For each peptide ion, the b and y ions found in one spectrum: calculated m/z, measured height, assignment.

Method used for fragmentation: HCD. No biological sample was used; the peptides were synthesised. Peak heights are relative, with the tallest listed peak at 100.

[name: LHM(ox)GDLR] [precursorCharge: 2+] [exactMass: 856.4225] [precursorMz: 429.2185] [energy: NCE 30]
(175.119,18) y1
(251.150,65) b2
(288.203,100) y2
(372.677,59) y6^2+
(460.251,16) y4
(570.234,14) b5
(607.287,44) y5
(744.346,8) y6

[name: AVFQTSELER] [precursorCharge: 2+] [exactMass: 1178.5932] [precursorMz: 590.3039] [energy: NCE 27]
(171.113,26) b2
(175.119,6) y1
(304.162,6) y2
(317.164,1) y5^2+
(318.181,9) b3
(417.246,8) y3
(431.717,6) y7^2+
(446.240,3) b4
(505.251,33) y8^2+
(546.288,9) y4
(547.287,4) b5
(554.785,1) y9^2+
(633.320,38) y5
(634.320,5) b6
(734.368,100) y6
(763.362,1) b7
(862.427,40) y7
(1009.495,50) y8
(1108.563,1) y9

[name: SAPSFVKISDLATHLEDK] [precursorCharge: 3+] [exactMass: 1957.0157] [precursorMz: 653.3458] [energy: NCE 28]
(147.113,13) y1
(159.076,25) b2
(256.129,2) b3
(262.140,16) y2
(321.166,3) y5^2+
(371.690,6) y6^2+
(391.182,3) y3
(407.209,3) y7^2+
(463.751,17) y8^2+
(504.266,9) y4
(516.772,2) b10^2+
(521.264,2) y9^2+
(573.314,2) b11^2+
(641.325,12) y5
(685.370,12) y12^2+
(734.904,12) y13^2+
(742.373,19) y6
(808.438,22) y14^2+
(813.410,12) y7
(851.954,28) y15^2+
(900.481,100) y16^2+
(926.494,6) y8
(1032.536,5) b10
(1128.553,8) y10
(1241.637,8) y11

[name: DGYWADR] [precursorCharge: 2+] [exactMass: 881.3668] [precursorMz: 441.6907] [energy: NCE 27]
(173.056,5) b2
(175.119,11) y1
(274.135,3) y4^2+
(290.146,5) y2
(336.119,6) b3
(355.666,7) y5^2+
(361.183,46) y3
(384.177,1) y6^2+
(522.198,2) b4
(547.262,100) y4
(593.235,1) b5
(710.326,9) y5
(767.347,2) y6